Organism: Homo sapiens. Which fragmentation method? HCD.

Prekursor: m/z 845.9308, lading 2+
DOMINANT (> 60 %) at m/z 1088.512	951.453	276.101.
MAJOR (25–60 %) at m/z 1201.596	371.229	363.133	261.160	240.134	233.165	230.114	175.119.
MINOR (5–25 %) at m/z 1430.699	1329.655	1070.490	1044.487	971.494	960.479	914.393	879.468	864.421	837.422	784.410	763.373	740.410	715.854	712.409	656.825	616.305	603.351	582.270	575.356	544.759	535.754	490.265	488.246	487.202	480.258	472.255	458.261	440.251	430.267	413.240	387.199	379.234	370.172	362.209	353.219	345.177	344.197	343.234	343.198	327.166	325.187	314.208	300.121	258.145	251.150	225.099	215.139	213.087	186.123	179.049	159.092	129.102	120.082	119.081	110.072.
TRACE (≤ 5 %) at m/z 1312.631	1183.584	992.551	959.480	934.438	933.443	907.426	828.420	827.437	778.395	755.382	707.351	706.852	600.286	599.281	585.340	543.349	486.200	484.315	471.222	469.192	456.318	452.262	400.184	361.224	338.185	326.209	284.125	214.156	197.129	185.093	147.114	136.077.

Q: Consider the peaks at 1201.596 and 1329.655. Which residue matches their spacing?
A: A gap of 128.059 fits glutamine (Q), residue mass 128.059.

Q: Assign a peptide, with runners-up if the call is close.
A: FLTQLHSTFQTPDR - confident, 99%

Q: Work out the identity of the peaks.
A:
mz,ion
110.072,imm H
120.082,imm F
175.119,y1
185.093,int PD-CO
197.129,int LT-H2O
213.087,int PD
215.139,int LT
225.099,int HS
230.114,int TQ
233.165,a2
251.150,int LH
261.160,b2
325.187,int LTQ-H2O
327.166,int QTP
338.185,int LHS
343.198,int LTQ
344.197,b3-H2O
362.209,b3
370.172,y3-NH3
387.199,y3
471.222,y4-NH3
472.255,b4-H2O
480.258,int TQLH
488.246,y4
490.265,b4
535.754,y9-H2O++
544.759,y9++
575.356,a5
585.340,b5-H2O
599.281,y5-NH3
603.351,b5
616.305,y5
706.852,y12-H2O++
707.351,y12-H2O++ isotope
712.409,a6
715.854,y12++
740.410,b6
763.373,y6
827.437,b7
837.422,prec-NH3++
864.421,y7
933.443,y8-H2O
934.438,y8-H2O isotope
951.453,y8
1088.512,y9
1183.584,y10-H2O
1201.596,y10
1312.631,y11-NH3
1329.655,y11
1430.699,y12

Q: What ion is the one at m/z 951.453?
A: m/z: 951.453 | Ion: y8 | Description: the last 8 residues (STFQTPDR), charge 1+

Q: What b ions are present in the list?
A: b2, b3, b4, b5, b6 and b7.